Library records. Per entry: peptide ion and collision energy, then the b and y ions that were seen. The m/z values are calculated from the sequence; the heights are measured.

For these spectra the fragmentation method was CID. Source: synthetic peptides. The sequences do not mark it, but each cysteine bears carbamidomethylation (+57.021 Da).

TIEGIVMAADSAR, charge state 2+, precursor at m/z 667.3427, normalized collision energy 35
215.139 | 5 [b2]
246.156 | 3 [y2]
295.648 | 1 [y6²⁺]
333.188 | 11 [y3]
344.182 | 4 [b3]
361.169 | 1 [y7²⁺]
401.203 | 6 [b4]
410.703 | 1 [y8²⁺]
448.215 | 35 [y4]
467.245 | 1 [y9²⁺]
495.755 | 1 [y10²⁺]
514.287 | 23 [b5]
519.252 | 44 [y5]
560.277 | 30 [y11²⁺]
590.289 | 50 [y6]
613.356 | 23 [b6]
616.819 | 3 [y12²⁺]
721.330 | 66 [y7]
744.396 | 18 [b7]
815.433 | 18 [b8]
820.398 | 100 [y8]
886.470 | 19 [b9]
933.482 | 6 [y9]
990.504 | 21 [y10]
1001.497 | 10 [b10]
1088.529 | 5 [b11]
1119.546 | 31 [y11]
1159.566 | 3 [b12]

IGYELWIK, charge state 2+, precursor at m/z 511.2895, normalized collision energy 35
147.113 | 3 [y1]
171.113 | 18 [b2]
260.197 | 17 [y2]
280.184 | 1 [y4²⁺]
334.176 | 11 [b3]
426.237 | 54 [y6²⁺]
446.276 | 43 [y3]
454.747 | 4 [y7²⁺]
463.219 | 24 [b4]
559.360 | 38 [y4]
576.303 | 16 [b5]
688.403 | 53 [y5]
762.382 | 25 [b6]
851.466 | 100 [y6]
875.466 | 24 [b7]
908.488 | 100 [y7]

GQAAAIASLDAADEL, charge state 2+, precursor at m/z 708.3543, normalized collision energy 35
257.124 | 4 [b3]
261.145 | 3 [y2]
328.162 | 11 [b4]
376.171 | 14 [y3]
399.199 | 18 [b5]
447.209 | 7 [y4]
512.283 | 78 [b6]
518.246 | 14 [y5]
583.320 | 49 [b7]
633.273 | 58 [y6]
670.352 | 17 [b8]
746.357 | 18 [y7]
783.436 | 30 [b9]
833.389 | 71 [y8]
898.463 | 14 [b10]
904.426 | 100 [y9]
969.500 | 14 [b11]
1017.510 | 29 [y10]
1040.537 | 32 [b12]
1088.547 | 23 [y11]
1155.564 | 18 [b13]
1159.584 | 6 [y12]
1230.621 | 1 [y13]
1284.607 | 12 [b14]

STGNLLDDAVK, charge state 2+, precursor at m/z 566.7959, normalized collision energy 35
189.087 | 9 [b2]
246.108 | 4 [b3]
246.181 | 4 [y2]
274.140 | 1 [y5²⁺]
317.218 | 4 [y3]
360.151 | 7 [b4]
387.224 | 1 [y7²⁺]
432.245 | 11 [y4]
444.245 | 1 [y8²⁺]
473.235 | 28 [b5]
523.280 | 10 [y10²⁺]
547.272 | 46 [y5]
586.320 | 7 [b6]
660.356 | 100 [y6]
701.346 | 6 [b7]
773.440 | 24 [y7]
816.373 | 3 [b8]
887.411 | 12 [b9]
887.483 | 12 [y8]
944.505 | 61 [y9]
986.479 | 10 [b10]
1045.552 | 1 [y10]

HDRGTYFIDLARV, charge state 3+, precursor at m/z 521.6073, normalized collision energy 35
173.116 | 1 [y3²⁺]
205.101 | 1 [b3²⁺]
229.658 | 3 [y4²⁺]
253.093 | 2 [b2]
274.187 | 3 [y2]
284.135 | 3 [b5²⁺]
287.171 | 1 [y5²⁺]
343.713 | 4 [y6²⁺]
345.224 | 15 [y3]
365.667 | 15 [b6²⁺]
409.194 | 1 [b3]
417.248 | 4 [y7²⁺]
439.201 | 72 [b7²⁺]
458.309 | 42 [y4]
466.216 | 1 [b4]
495.743 | 46 [b8²⁺]
549.303 | 2 [y9²⁺]
553.257 | 38 [b9²⁺]
567.263 | 2 [b5]
573.336 | 100 [y5]
609.799 | 10 [b10²⁺]
645.317 | 2 [b11²⁺]
655.864 | 7 [y11²⁺]
686.420 | 41 [y6]
713.378 | 22 [y12²⁺]
723.368 | 6 [b12²⁺]
730.327 | 15 [b6]
833.488 | 7 [y7]
877.395 | 26 [b7]
990.479 | 2 [b8]
996.551 | 1 [y8]
1097.599 | 1 [y9]
1105.506 | 1 [b9]
1154.620 | 1 [y10]
1289.627 | 1 [b11]

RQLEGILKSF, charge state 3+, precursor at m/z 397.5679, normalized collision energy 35
143.087 | 3 [b2²⁺]
166.086 | 11 [y1]
191.110 | 1 [y3²⁺]
199.629 | 1 [b3²⁺]
247.652 | 15 [y4²⁺]
253.118 | 6 [y2]
264.150 | 16 [b4²⁺]
285.167 | 8 [b2]
292.661 | 6 [b5²⁺]
304.194 | 7 [y5²⁺]
332.705 | 34 [y6²⁺]
349.203 | 51 [b6²⁺]
381.213 | 25 [y3]
398.251 | 1 [b3]
405.745 | 9 [b7²⁺]
469.793 | 9 [b8²⁺]
494.297 | 100 [y4]
513.309 | 17 [b9²⁺]
527.294 | 26 [b4]
584.315 | 25 [b5]
607.381 | 3 [y5]
664.403 | 24 [y6]
697.399 | 9 [b6]
793.445 | 1 [y7]
810.483 | 2 [b7]

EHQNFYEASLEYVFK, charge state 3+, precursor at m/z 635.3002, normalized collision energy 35
197.128 | 1 [y3²⁺]
255.109 | 1 [b4²⁺]
267.109 | 1 [b2]
278.660 | 1 [y4²⁺]
294.181 | 25 [y2]
328.643 | 3 [b5²⁺]
393.250 | 13 [y3]
395.167 | 1 [b3]
399.723 | 6 [y6²⁺]
410.175 | 9 [b6²⁺]
443.239 | 8 [y7²⁺]
474.696 | 35 [b7²⁺]
478.758 | 25 [y8²⁺]
509.210 | 4 [b4]
510.215 | 54 [b8²⁺]
543.279 | 8 [y9²⁺]
553.731 | 30 [b9²⁺]
556.313 | 45 [y4]
610.273 | 34 [b10²⁺]
624.811 | 13 [y10²⁺]
656.279 | 18 [b5]
674.794 | 56 [b11²⁺]
685.356 | 100 [y5]
755.367 | 2 [y12²⁺]
756.326 | 21 [b12²⁺]
798.440 | 49 [y6]
805.860 | 76 [b13²⁺]
819.342 | 12 [b6]
819.396 | 12 [y13²⁺]
885.472 | 53 [y7]
887.925 | 5 [y14²⁺]
948.385 | 13 [b7]
956.509 | 30 [y8]
1019.422 | 8 [b8]
1085.551 | 12 [y9]
1106.454 | 4 [b9]
1219.538 | 1 [b10]
1248.615 | 1 [y10]
1348.580 | 1 [b11]

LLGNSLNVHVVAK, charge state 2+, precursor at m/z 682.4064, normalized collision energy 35
218.150 | 6 [y2]
227.175 | 6 [b2]
284.197 | 2 [b3]
317.218 | 12 [y3]
326.711 | 1 [y6²⁺]
398.240 | 4 [b4]
416.287 | 12 [y4]
440.274 | 6 [y8²⁺]
474.767 | 3 [b9²⁺]
485.272 | 4 [b5]
524.301 | 3 [b10²⁺]
540.812 | 14 [y10²⁺]
553.346 | 33 [y5]
569.322 | 100 [y11²⁺]
573.835 | 4 [b11²⁺]
598.356 | 5 [b6]
609.354 | 7 [b12²⁺]
625.864 | 37 [y12²⁺]
652.414 | 20 [y6]
712.399 | 4 [b7]
766.457 | 37 [y7]
811.467 | 8 [b8]
879.541 | 27 [y8]
948.526 | 17 [b9]
966.573 | 26 [y9]
1047.595 | 23 [b10]
1080.616 | 5 [y10]
1137.637 | 43 [y11]
1146.663 | 27 [b11]
1217.700 | 15 [b12]
1250.722 | 2 [y12]